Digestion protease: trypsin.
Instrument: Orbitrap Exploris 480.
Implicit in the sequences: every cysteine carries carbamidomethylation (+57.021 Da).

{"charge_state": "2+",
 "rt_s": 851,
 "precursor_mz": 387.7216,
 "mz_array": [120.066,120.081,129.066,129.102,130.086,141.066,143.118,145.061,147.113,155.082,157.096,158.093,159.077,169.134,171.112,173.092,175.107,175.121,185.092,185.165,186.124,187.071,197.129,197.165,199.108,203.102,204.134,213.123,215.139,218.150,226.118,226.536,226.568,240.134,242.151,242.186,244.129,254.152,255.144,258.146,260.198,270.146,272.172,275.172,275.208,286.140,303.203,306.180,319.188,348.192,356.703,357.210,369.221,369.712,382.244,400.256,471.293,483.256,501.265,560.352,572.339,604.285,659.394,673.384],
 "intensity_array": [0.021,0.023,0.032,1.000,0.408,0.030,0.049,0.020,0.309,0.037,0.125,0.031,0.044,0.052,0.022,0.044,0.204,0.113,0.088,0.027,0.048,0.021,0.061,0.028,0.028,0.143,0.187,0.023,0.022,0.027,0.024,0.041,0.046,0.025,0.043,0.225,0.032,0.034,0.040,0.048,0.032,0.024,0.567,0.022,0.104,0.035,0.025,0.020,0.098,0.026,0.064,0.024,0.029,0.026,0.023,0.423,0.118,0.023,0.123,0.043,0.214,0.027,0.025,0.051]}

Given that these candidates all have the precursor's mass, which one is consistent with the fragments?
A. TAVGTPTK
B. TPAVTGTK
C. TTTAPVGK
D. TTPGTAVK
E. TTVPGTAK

Answer: C

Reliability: confident
Interpreted peaks: y1-H2O at 129.102 | y4 at 400.256 | y1-NH3 at 130.086 | y1 at 147.113 | y6 at 572.339 | a2 at 175.107 | y2 at 204.134 | b2 at 203.102 | y5 at 471.293 | b2-H2O at 185.092 | y7 at 673.384 | y2-H2O at 186.124 | b3-H2O at 286.140 | int PVG at 254.152 | y3 at 303.203 | int TAP at 270.146 | y4-H2O at 382.244